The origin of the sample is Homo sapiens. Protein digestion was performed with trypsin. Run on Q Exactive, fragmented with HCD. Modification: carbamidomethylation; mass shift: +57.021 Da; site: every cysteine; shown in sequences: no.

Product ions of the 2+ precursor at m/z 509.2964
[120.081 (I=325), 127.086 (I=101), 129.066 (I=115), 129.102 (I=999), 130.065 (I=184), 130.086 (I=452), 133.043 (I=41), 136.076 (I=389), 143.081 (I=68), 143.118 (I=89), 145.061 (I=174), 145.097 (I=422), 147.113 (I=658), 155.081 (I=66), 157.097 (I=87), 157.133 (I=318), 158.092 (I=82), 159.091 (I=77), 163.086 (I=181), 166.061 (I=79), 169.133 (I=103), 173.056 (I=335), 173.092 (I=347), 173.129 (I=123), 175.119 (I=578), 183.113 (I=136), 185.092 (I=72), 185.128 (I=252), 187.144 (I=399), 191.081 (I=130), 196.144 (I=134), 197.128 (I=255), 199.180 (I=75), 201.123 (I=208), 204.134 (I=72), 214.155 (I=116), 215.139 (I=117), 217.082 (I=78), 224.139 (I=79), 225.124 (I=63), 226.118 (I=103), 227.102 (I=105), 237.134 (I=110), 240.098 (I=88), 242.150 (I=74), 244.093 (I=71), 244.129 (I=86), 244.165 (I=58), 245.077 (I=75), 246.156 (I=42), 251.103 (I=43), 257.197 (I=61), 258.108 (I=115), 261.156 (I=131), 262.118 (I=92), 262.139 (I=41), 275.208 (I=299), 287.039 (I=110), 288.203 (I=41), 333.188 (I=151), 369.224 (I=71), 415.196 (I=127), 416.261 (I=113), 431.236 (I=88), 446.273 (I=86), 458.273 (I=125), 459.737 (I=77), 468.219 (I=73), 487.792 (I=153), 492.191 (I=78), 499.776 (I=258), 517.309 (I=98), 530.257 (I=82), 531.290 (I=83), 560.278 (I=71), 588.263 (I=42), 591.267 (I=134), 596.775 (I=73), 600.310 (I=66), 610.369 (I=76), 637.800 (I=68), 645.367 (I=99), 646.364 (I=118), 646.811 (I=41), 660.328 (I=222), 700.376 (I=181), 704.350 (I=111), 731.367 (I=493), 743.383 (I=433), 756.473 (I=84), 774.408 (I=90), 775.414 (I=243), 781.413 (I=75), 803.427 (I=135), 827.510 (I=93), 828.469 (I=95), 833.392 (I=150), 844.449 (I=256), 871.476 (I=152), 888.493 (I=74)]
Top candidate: [Carbamyl]-FAIRPDKK - 85%; alternatively something unlisted - 15%
Elemental formula: C46H76N14O12; Calculated mass: 1016.5767 Da; Precursor mass error: +1.5 ppm; Explained intensity: 25%; Cleavages seen: 4 of 7; Source protein: NADH-cytochrome b5 reductase 3 (CYB5R3, P00387); Protein's organism: Homo sapiens; Observed mass: 1016.578 Da; Residues whose order the peaks leave open: I3-D6
Marked peaks: y1-H2O at 129.10; y1 at 147.11; y1-NH3 at 130.09; b6 at 743.38; F immonium at 120.08; y2 at 275.21; a1 at 163.09; b7 at 871.48; b1 at 191.08; y7 at 827.51; b2 at 262.12; y6 at 756.47; y2-H2O at 257.20